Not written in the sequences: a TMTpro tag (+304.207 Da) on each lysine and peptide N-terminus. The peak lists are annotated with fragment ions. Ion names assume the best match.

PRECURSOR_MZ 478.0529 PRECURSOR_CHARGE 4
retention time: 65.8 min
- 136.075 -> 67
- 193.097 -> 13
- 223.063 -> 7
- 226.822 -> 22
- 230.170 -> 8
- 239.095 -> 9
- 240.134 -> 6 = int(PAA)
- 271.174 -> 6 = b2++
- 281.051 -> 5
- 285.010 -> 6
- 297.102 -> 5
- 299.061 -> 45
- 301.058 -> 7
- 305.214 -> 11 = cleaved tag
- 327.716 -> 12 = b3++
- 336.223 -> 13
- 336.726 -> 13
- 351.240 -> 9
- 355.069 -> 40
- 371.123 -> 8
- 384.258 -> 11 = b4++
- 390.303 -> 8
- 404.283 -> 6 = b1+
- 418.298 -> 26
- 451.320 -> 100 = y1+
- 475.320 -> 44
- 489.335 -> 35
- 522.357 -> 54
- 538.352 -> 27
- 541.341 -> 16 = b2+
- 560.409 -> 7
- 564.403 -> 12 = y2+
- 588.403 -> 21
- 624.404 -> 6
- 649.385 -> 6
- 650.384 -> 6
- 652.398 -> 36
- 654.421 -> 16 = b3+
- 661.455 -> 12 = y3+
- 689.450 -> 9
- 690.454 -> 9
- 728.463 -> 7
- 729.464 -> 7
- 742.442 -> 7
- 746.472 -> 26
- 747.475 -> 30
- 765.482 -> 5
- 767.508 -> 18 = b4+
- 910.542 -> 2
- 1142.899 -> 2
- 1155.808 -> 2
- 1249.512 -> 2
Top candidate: VHIIPAAQNPLK (confidence 0.99)
Elemental formula: C76[13C]14H151N19[15N]4O21 | Theoretical neutral mass: 1908.1806 Da | Mass error: +1.0 ppm | Explained intensity: 26% | Cleavages seen: 7 of 11 | Organism: Bdellovibrio bacteriovorus | Neutral mass: 1908.182 Da | Order not shown by the fragments: P5-N9

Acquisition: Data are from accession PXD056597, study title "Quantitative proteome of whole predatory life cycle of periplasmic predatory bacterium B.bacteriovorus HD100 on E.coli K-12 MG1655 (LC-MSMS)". The material is from Bdellovibrio bacteriovorus HD100. The sample: strain: HD100 and K-12 MG1655; material: cell pellet; genotype: wild type; medium: Ca/HEPES buffer. Proteolysis was carried out with trypsin. Analysis was carried out on Orbitrap Fusion Lumos.